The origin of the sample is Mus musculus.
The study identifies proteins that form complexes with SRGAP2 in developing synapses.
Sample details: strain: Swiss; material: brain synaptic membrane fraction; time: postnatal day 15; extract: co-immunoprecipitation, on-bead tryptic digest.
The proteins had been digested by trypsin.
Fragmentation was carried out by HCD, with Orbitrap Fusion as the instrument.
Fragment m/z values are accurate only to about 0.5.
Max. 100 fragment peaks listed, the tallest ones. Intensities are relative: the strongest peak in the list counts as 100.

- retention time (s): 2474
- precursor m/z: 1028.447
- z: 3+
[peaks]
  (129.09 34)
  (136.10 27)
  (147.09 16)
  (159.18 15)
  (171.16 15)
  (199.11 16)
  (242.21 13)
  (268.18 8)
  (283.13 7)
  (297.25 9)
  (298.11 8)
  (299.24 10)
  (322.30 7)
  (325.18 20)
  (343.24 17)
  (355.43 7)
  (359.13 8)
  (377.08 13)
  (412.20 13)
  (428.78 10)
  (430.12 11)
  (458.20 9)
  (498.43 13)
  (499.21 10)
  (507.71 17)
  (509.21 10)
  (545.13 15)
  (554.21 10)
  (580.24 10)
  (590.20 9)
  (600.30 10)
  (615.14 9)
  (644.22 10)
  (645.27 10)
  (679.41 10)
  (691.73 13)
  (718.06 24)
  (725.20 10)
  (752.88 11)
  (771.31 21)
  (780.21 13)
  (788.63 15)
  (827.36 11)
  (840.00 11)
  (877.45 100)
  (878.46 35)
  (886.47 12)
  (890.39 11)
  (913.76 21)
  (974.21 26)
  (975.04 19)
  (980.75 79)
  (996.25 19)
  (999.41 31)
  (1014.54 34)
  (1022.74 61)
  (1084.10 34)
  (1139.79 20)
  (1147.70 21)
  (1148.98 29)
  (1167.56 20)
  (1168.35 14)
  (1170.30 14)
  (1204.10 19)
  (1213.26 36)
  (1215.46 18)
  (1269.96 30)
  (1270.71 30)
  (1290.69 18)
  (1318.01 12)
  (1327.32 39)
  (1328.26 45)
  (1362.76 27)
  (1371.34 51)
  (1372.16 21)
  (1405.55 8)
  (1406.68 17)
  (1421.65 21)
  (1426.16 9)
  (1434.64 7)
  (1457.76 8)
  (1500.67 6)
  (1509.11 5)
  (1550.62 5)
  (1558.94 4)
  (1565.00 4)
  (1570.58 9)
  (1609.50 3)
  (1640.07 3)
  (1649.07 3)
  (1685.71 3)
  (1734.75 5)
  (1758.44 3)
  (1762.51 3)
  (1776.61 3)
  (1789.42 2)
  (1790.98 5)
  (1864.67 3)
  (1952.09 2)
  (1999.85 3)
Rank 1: SGPTSDNEEEDDEEDGSYLHPSLFASKK 0.99
Mods: none
Protein: Splicing factor, suppressor of white-apricot homolog (Sfswap, Q3USH5)
Position in protein: 279-306
Protein's organism: Mus musculus
Observed mass: 3082.319 Da
Residues the ladder does not order: E10-E13, E14-D15, G16-S17, Y18-L19, S22-L23, F24-K27
Identified fragments: 147.09 = y1, 580.24 = y5, 780.21 = y7, 877.45 = y8, 1014.54 = y9, 507.71 = y9^2, 1290.69 = y11, 1434.64 = y13, 718.06 = y13^2, 840.00 = y15^2, 1084.10 = y19^2, 1148.98 = y20^2, 1213.26 = y21^2, 1269.96 = y22^2, 1327.32 = y23^2, 1371.34 = y24^2, 1421.65 = y25^2, 980.75 = y26^3, 999.41 = y27^3, 242.21 = b3, 343.24 = b4, 430.12 = b5, 545.13 = b6, 1405.55 = b13, 129.09 = y1-H2O, 1790.98 = y16-NH3, 1204.10 = y21-H2O^2, 325.18 = b4-H2O, 412.20 = b5-H2O, 771.31 = b8-NH3, 1776.61 = b17-NH3, 1022.74 = p-H2O^3, 136.10 = Imm-Y, 878.46 = y8 13C